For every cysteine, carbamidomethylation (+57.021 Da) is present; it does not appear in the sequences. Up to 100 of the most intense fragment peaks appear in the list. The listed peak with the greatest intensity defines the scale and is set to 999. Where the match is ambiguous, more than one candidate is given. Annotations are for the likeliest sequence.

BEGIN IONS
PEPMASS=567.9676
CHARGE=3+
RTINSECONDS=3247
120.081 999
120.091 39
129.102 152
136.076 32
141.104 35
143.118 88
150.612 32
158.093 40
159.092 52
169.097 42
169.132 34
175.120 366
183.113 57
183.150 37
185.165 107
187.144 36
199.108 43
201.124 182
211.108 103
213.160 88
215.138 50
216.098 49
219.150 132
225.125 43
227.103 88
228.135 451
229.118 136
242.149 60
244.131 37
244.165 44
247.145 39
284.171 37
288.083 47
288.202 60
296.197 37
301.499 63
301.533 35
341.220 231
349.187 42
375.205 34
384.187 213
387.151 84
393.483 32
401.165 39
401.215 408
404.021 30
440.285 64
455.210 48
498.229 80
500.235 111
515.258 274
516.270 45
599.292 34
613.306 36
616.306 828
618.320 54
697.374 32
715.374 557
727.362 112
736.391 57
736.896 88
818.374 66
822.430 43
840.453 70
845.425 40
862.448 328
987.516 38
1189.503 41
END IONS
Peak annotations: {"y1": 175.120, "y3": 401.215, "y4": 515.258, "y5": 616.306, "y6": 715.374, "y7": 862.448, "b2": 228.135, "b3": 341.220, "b4": 440.285, "b7": 727.362, "b8": 840.453, "b9": 987.516, "y1-NH3": 158.093, "y3-NH3": 384.187, "y4-NH3": 498.229, "y6-H2O^2": 349.187, "y7-NH3": 845.425, "b2-NH3": 211.108, "b8-H2O": 822.430, "int(VT-H2O)": 183.113, "int(IV-CO)": 185.165, "int(PE-CO)": 199.108, "int(VT)": 201.124, "int(IV)": 213.160, "int(TN)": 216.098, "int(FV-CO)": 219.150, "int(PE)": 227.103, "int(DL)": 229.118, "int(QI)": 242.149, "int(FV)": 247.145, "int(GDD)": 288.083, "int(VGDD)": 387.151, "int(GDDL)": 401.165, "imm(F)": 120.081}
Peptide: VQIVGDDLFVTNPER 0.50 / VQLVGDDLFVTNPER 0.50
Measured neutral mass: 1700.881 Da

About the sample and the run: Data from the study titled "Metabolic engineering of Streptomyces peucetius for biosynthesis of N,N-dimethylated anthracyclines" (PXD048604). The biological source of the sample is Streptomyces peucetius subsp. caesius. Digestion: trypsin. These are HCD spectra acquired on Q Exactive HF.